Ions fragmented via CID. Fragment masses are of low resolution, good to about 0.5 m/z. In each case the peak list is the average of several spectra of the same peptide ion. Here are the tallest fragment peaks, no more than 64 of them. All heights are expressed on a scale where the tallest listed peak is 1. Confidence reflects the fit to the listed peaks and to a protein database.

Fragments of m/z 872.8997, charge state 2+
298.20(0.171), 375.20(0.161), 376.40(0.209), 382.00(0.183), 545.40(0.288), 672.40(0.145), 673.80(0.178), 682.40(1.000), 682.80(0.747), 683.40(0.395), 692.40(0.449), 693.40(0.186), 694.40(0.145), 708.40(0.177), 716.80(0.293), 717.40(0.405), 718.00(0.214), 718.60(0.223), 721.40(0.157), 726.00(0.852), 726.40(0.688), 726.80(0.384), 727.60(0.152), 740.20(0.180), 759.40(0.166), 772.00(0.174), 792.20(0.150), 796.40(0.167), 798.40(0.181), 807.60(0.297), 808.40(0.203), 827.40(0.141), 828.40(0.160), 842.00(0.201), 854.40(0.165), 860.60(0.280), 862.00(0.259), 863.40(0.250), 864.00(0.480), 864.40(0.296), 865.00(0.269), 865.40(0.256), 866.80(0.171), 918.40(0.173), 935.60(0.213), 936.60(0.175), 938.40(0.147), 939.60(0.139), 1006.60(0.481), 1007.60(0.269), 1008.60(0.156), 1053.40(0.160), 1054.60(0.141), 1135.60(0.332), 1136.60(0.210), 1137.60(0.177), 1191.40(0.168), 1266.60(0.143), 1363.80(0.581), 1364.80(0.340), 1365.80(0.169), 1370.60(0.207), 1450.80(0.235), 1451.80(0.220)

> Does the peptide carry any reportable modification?
No, none to report.

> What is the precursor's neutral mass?
1743.785 Da, from (m/z − 1.00728) × 2.

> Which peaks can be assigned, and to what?
y_3 at 375.20; y_5 at 545.40; y_6 at 692.40; y_7 at 807.60; y_8 at 935.60; y_9 at 1006.60; y_10 at 1135.60; y_11 at 1266.60; y_12 at 1363.80; y_12^2 at 682.40; y_13 at 1450.80; y_13^2 at 726.00; b_8 at 938.40; b_9 at 1053.40; b_12 at 1370.60; b_6-H2O at 721.40; precursor-H2O^2 at 864.00; y_6 iso1 at 693.40; y_9 iso1 at 1007.60; y_10 iso1 at 1136.60; y_12 iso1 at 1364.80; y_13 iso1 at 1451.80

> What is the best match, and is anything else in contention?
YMSPMEAQDFGIIDK
Certainty: 0.99